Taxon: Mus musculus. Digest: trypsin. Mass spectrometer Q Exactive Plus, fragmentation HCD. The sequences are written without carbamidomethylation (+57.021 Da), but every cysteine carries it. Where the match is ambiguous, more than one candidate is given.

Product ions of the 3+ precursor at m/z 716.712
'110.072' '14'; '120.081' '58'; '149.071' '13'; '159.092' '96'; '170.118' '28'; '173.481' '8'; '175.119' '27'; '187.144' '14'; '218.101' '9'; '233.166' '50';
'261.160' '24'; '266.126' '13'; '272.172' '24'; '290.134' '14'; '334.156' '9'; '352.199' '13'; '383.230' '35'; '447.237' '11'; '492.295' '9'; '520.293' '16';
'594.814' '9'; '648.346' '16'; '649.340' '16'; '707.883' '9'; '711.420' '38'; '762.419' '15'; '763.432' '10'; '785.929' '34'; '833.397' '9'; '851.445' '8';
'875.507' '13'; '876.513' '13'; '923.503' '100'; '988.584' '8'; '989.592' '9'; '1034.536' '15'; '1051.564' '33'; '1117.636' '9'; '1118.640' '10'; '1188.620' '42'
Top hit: LFWMPAK(hib)HQPDFIYLR - fairly high
Monoisotopic mass: 2147.1026 Da
Explained intensity: 73%
Bonds covered: 8 of 15
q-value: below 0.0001
Source protein: Sodium-driven chloride bicarbonate exchanger (Slc4a10, Q5DTL9)
Organism: Mus musculus
Neutral mass: 2147.114 Da
Identified fragments: Imm-H 110.072; Imm-F 120.081; Imm-W 159.092; y1 175.119; a2 233.166; b2 261.160; HQ internal 266.126; FW internal 334.156; K(hib)H internal 352.199; PAK(hib) internal 383.230; b3 447.237; PAK(hib)H internal 520.293; y9++ 594.814; PAK(hib)HQ internal 648.346; y5 711.420; y12++ 785.929; y13++ 851.445; y7 923.503; y8-NH3 1034.536; y8 1051.564; y9 1188.620